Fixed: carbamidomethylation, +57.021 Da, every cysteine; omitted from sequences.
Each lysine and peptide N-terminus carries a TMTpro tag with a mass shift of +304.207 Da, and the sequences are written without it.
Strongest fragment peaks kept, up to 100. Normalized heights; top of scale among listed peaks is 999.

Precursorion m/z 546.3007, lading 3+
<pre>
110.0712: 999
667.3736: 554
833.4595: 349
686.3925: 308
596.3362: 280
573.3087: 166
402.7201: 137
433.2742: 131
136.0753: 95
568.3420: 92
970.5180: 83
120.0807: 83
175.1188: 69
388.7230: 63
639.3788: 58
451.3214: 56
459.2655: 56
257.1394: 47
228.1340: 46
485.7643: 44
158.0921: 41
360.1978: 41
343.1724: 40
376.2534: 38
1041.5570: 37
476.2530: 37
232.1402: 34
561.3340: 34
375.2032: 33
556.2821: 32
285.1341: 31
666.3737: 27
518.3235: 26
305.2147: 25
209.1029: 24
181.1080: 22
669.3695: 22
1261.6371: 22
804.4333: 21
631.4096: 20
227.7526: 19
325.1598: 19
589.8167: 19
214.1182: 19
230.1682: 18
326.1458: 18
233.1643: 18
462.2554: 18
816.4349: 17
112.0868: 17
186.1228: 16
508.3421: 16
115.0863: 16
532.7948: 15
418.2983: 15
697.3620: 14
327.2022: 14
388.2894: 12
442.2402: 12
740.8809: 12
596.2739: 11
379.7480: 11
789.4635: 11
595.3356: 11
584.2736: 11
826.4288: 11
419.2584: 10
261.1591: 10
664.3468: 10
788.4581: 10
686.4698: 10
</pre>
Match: AGYAHFLNVQGR [very high]
Formula: C68[13C]7H114N20[15N]2O19; Calculated monoisotopic mass: 1635.8806 Da; Precursor error: -0.2 ppm; Protein: Iron-sulfur cluster assembly factor IBA57, mitochondrial (IBA57, Q5T440); Residues: 94-105; Species: Homo sapiens
Explained peaks: 110.0712 [H immonium]; 667.3736 [b4]; 833.4595 [y7]; 686.3925 [y6]; 596.3362 [b3]; 573.3087 [y5]; 402.7201 [b5++]; 433.2742 [b2]; 136.0753 [Y immonium]; 568.3420 [a3]; 970.5180 [y8]; 120.0807 [F immonium]; 175.1188 [y1]; 639.3788 [a4]; 459.2655 [y4]; 257.1394 [int(HF-CO)]; 228.1340 [int(LN)]; 485.7643 [y8++]; 158.0921 [y1-NH3]; 360.1978 [y3]; 343.1724 [y3-NH3]; 376.2534 [b1]; 1041.5570 [y9]; 476.2530 [b6++]; 232.1402 [y2]; 375.2032 [int(FLN)]; 556.2821 [y5-NH3]; 285.1341 [int(HF)]; 305.2147 [cleaved tag]; 209.1029 [int(AH)]; 181.1080 [int(AH-CO)]; 669.3695 [y6-NH3]; 1261.6371 [y11]; 804.4333 [b5]; 589.8167 [b8++]; 214.1182 [int(NV)]; 233.1643 [int(FL-CO)]; 816.4349 [y7-NH3]; 112.0868 [R-NH3 immonium]; 186.1228 [int(NV-CO)]; 532.7948 [b7++]; 327.2022 [int(LNV)]; 442.2402 [y4-NH3]; 261.1591 [int(FL)]

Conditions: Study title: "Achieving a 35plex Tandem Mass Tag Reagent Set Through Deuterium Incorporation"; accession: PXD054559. The sample originates from Homo sapiens. Sample conditions: material: cells. Digested with trypsin. Frag. method: HCD.